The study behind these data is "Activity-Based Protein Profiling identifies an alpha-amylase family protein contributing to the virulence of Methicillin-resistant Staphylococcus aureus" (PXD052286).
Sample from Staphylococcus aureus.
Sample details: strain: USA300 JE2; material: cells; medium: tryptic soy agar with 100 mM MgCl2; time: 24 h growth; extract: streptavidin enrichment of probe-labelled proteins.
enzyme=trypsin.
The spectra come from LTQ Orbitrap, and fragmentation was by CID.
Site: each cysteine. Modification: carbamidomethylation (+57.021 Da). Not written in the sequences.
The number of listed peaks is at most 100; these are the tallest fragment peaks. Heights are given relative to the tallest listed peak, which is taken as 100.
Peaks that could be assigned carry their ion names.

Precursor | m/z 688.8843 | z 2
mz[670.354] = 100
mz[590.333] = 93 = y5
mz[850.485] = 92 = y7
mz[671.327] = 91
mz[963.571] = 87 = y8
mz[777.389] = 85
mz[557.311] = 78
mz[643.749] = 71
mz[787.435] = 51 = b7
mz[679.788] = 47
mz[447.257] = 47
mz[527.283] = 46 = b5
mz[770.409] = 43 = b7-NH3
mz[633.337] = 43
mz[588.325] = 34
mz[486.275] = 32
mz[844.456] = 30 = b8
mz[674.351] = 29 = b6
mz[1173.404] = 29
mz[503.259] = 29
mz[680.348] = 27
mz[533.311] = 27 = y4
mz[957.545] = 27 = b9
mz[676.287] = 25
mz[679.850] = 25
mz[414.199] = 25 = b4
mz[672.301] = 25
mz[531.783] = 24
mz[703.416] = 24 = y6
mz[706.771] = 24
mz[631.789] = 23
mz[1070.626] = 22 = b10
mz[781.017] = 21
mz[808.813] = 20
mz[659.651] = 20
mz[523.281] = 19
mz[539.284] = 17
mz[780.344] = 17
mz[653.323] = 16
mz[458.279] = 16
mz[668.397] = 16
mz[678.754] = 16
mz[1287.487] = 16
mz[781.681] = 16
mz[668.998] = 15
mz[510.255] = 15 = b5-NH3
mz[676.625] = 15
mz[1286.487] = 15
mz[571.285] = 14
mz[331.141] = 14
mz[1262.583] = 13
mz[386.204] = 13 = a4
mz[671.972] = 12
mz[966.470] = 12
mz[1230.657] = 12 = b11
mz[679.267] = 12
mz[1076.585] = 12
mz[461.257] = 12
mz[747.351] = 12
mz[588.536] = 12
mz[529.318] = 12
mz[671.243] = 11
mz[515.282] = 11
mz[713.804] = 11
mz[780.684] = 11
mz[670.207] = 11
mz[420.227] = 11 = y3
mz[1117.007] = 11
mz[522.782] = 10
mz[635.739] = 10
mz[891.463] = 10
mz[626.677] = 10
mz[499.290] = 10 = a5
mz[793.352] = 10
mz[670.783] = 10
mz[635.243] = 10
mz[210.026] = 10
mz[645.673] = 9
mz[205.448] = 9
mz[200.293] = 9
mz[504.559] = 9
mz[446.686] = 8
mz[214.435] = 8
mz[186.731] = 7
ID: AENVIFIGLLCK 0.99
Modifications: only the fixed ones
Elemental formula: C63H105N15O17S
Calculated monoisotopic mass: 1375.7534 Da
Error: +0.5 ppm
Intensity explained: 31%
Cleavages seen: 8 of 11
Observed mass: 1375.754 Da